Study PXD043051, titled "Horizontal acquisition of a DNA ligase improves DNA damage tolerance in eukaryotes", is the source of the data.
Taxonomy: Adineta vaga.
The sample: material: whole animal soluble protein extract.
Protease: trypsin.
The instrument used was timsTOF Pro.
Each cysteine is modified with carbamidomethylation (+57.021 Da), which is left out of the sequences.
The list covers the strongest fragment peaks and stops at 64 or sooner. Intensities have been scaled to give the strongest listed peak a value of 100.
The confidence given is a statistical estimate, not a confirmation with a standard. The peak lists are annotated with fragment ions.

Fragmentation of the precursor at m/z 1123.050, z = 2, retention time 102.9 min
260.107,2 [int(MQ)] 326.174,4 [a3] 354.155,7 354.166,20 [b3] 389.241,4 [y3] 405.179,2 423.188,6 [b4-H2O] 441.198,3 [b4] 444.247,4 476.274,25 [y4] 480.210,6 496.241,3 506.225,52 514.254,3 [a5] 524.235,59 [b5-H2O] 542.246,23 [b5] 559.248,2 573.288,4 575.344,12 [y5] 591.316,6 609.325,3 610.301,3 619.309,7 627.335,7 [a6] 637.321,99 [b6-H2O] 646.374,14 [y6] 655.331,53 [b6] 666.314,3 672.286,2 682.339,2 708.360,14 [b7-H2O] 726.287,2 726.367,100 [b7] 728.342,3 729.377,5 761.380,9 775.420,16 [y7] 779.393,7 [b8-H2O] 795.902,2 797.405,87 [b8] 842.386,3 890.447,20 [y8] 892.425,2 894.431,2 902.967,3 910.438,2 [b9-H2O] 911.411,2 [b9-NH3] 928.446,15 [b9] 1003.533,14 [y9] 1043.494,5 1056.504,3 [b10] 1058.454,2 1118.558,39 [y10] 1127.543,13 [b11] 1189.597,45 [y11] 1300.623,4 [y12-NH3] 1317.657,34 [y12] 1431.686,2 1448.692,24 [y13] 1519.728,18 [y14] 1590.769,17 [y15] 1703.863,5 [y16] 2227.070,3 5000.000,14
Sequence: [Gln->pyro-Glu]-QLESTIAAMQADLDEAVSELK - near certain
Monoisotopic mass: 2244.0831 Da | Measured neutral mass: 2244.085 Da | Stretches of unproven order: Q1-E3, E19-K21